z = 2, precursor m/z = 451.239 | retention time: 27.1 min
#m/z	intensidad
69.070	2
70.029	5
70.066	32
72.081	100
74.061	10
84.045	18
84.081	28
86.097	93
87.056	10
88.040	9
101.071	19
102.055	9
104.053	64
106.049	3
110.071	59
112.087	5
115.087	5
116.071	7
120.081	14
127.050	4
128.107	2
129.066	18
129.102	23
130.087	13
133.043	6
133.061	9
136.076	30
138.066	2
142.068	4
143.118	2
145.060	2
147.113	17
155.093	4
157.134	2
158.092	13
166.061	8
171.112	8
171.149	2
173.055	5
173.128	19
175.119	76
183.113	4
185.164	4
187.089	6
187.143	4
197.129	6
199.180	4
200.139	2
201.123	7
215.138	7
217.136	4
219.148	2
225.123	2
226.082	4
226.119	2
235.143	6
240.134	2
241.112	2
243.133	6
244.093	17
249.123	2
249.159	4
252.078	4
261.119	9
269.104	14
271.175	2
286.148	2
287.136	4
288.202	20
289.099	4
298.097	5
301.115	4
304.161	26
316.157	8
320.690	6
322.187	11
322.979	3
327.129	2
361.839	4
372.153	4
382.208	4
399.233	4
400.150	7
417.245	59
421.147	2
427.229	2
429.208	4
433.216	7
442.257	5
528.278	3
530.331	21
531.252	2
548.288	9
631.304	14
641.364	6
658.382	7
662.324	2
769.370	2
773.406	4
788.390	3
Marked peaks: 175.119 y1 +R | 288.202 y2 +I | 417.245 y3 +E | 530.331 y4 +I | 658.382 y5 +Q | 773.406 y6 +D | 129.066 b2 +AG | 244.093 b3 +D | 372.153 b4 +Q | 158.092 y1-NH3 | 271.175 y2-NH3 | 399.233 y3-H2O | 641.364 y5-NH3 | 320.690 y5-H2O^2+ | 226.082 b3-H2O | 101.071 a2 | 301.115 internal GDQ | 84.045 E-H2O immonium | 86.097 L/I immonium | 88.040 D immonium | 102.055 E immonium | 112.087 R-NH3 immonium
Shortlist: {"AGDQIEIR": 0.99}
Molecular formula: C37H64N12O14 | Calculated monoisotopic mass: 900.4665 Da | Bond coverage: 6 of 7 | Order not fixed by the main ion series: A1-G2

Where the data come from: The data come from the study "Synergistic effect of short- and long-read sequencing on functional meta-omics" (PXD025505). The study compares short-read, long-read and hybrid metagenomic assemblies for gene and protein prediction. For one human fecal sample from a healthy volunteer, metatranscriptomic and metaproteomic data were used to check the metagenome-based protein predictions. The single metaproteomic run is searched against the predicted protein databases. The sample: organism: human gut metagenome; material: feces; clinical group: healthy; extract: protein fraction from sequential DNA/RNA/protein extraction, in-gel tryptic digest. The proteins were cleaved with trypsin. MS used: Q Exactive HF.